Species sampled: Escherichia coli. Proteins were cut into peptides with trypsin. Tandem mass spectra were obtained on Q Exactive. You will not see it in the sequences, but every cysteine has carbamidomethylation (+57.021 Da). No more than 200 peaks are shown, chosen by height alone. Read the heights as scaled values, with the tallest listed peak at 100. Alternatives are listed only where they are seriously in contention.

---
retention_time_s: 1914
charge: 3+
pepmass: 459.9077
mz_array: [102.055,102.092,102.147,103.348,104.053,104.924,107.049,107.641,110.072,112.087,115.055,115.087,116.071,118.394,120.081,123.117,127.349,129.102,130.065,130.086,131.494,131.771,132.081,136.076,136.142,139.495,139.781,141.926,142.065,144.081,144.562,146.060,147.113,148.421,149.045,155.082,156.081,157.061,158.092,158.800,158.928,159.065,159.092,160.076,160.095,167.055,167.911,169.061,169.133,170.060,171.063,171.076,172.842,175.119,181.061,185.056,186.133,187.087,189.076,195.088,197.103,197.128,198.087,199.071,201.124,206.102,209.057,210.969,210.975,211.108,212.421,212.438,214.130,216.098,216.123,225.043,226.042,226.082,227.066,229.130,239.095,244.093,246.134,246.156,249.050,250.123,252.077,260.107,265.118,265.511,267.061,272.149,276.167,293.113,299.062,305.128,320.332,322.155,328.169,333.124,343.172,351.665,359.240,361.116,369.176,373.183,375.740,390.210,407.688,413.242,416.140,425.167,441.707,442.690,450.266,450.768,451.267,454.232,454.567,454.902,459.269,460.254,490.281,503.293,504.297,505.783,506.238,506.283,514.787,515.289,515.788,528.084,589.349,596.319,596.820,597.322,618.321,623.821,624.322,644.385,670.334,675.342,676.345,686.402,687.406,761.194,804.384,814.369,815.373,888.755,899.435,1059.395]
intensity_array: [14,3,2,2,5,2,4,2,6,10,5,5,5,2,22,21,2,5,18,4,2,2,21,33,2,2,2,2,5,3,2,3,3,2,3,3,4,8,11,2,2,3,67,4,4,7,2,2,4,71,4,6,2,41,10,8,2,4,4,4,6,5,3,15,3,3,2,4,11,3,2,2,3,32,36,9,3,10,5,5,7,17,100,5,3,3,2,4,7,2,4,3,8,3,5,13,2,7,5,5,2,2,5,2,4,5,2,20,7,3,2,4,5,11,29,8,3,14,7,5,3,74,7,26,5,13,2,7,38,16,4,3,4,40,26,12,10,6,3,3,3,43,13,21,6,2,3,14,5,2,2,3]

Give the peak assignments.
y1: 175.119
y2: 246.156
y3: 359.240
y4: 490.281
y5: 589.349
y6: 686.402
y8²⁺: 450.266
y9²⁺: 514.787
y10²⁺: 596.319
y1-NH3: 158.092
y2-NH3: 229.130
y7-NH3²⁺: 413.242
y9-H2O²⁺: 505.783
a2: 322.155
parent-NH3³⁺: 454.232
PVM internal: 328.169
EGR internal: 343.172
YEGR internal: 506.238
immonium E: 102.055
immonium M: 104.053
immonium R-NH3: 112.087
immonium Y: 136.076
immonium W: 159.092
immonium W+i: 160.095
y8²⁺+i: 450.768
y8²⁺+2i: 451.267
parent-NH3³⁺+i: 454.567
parent-NH3³⁺+2i: 454.902
y9-H2O²⁺+i: 506.283
y9²⁺+i: 515.289
y9²⁺+2i: 515.788
y10²⁺+i: 596.820
y10²⁺+2i: 597.322
y6+i: 687.406

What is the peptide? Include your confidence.
WYEGRPVMIAR
Estimated confidence: 99%

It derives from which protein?
RecBCD enzyme subunit RecD (recD, P04993), residues 476 to 486.

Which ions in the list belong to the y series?
y1, y2, y3, y4, y5, y6, y8, y9 and y10.

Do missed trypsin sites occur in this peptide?
Missed cleavages: none.

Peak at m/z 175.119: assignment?
Ion y1 is the peak at m/z 175.119: the last residue (R), charge 1+.